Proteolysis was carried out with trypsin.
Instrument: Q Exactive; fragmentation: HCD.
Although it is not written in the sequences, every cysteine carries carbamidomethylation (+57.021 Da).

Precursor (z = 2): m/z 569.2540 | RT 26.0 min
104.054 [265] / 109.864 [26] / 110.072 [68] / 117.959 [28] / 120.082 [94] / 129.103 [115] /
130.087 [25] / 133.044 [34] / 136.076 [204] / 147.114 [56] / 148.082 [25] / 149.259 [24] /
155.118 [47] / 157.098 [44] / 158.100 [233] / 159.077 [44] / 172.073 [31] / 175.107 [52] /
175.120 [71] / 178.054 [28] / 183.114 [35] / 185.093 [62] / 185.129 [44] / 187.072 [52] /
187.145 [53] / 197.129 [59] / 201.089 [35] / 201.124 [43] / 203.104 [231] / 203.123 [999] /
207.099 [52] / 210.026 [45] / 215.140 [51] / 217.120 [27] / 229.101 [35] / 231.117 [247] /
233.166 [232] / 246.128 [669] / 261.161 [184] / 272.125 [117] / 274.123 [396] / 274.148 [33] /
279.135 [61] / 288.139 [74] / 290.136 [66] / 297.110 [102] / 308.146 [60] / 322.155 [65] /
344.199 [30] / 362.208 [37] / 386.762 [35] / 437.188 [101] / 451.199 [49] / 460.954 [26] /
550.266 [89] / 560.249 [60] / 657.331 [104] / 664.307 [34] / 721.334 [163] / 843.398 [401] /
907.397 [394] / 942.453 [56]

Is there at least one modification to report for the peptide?
Yes. The peptide carries the following: oxidation on M9.

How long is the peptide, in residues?
10 residues.

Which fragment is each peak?
  104.054 imm. M
  175.120 y1+
  203.123 a2+
  231.117 b2+
  288.139 b3+
  322.155 y2+
  451.199 y3+
  550.266 y4+
  560.249 p-H2O++
  657.331 y6-CH4SO+
  664.307 y5+
  721.334 y6+
  843.398 y8-CH4SO+
  907.397 y8+

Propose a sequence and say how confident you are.
MVGEGNVEM[Oxidation]R
Conf.: 99%

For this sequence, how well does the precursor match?
With a calculated m/z of 569.2550, the error comes to -1.7 ppm.

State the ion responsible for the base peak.
Ion: a2+. m/z: 203.123. Corresponds to the first 2 residues (MV), charge 1+, minus CO.

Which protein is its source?
BHLH domain-containing protein (AXG93_1154s2110, A0A176WTB0), residues 215 to 224; the same sequence is also encoded elsewhere (other genes: 1).